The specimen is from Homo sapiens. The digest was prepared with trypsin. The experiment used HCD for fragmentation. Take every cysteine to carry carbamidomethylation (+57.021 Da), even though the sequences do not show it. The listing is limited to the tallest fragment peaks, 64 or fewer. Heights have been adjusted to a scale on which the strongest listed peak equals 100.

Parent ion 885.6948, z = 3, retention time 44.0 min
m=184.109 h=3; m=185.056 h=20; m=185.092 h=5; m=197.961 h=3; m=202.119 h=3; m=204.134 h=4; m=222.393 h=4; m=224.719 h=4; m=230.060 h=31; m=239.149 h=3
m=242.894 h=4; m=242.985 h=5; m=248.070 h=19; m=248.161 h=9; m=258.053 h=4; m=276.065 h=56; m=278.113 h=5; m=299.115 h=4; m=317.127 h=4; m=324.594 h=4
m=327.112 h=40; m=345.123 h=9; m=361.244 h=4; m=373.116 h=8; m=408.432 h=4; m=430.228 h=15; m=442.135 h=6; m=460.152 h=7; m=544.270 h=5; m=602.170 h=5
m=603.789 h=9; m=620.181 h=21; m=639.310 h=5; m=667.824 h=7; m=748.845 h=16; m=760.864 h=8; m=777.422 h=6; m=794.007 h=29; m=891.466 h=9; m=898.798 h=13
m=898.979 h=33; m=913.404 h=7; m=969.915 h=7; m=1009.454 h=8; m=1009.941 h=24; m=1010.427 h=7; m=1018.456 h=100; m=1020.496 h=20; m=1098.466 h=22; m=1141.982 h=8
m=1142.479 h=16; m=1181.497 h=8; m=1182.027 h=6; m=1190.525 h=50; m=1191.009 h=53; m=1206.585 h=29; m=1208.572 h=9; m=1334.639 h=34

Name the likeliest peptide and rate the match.
CDPSCPNGSCWGAGEENCQKLTK
Conf.: 99%
Other possibilities: none close

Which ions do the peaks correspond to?
* 248.161 = y2
* 361.244 = y3
* 777.422 = y6
* 891.466 = y7
* 1020.496 = y8
* 1206.585 = y10
* 603.789 = y10^2+
* 639.310 = y11^2+
* 1334.639 = y12
* 667.824 = y12^2+
* 760.864 = y13^2+
* 969.915 = y17^2+
* 1018.456 = y18^2+
* 1098.466 = y19^2+
* 1141.982 = y20^2+
* 1190.525 = y21^2+
* 794.007 = y21^3+
* 276.065 = b2
* 373.116 = b3
* 460.152 = b4
* 620.181 = b5
* 1009.454 = y18-H2O^2+
* 1009.941 = y18-NH3^2+
* 1181.497 = y21-H2O^2+
* 258.053 = b2-H2O
* 442.135 = b4-H2O
* 602.170 = b5-H2O
* 248.070 = a2
* 345.123 = a3
* 185.092 = int. PS
* 1142.479 = y20^2+ isotope